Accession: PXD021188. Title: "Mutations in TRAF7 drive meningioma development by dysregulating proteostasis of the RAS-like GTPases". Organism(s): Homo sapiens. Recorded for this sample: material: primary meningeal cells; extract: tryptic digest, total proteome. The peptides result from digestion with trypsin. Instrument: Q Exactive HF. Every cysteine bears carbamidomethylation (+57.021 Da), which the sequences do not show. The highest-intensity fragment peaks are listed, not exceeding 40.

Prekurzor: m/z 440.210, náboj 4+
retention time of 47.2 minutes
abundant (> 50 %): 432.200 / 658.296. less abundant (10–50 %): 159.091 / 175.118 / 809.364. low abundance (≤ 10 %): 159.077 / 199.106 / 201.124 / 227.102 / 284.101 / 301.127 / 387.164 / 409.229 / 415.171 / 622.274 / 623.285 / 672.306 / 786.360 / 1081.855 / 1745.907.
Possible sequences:
* YHDRDVWKPEPCR, 0.90
Formula: C77H112N24O22S | Bonds covered: 4 of 12 | Taxon: Homo sapiens | Measured neutral mass: 1756.811 Da | Stretches of unproven order: Y1-H2, D3-K8, P9-E10, P11-C12
Annotated peaks: 159.091 -> Imm-W, 175.118 -> y1, 199.106 -> internal PE-CO, 227.102 -> internal PE, 301.127 -> b2, 415.171 -> y3-NH3, 432.200 -> y3, 658.296 -> y5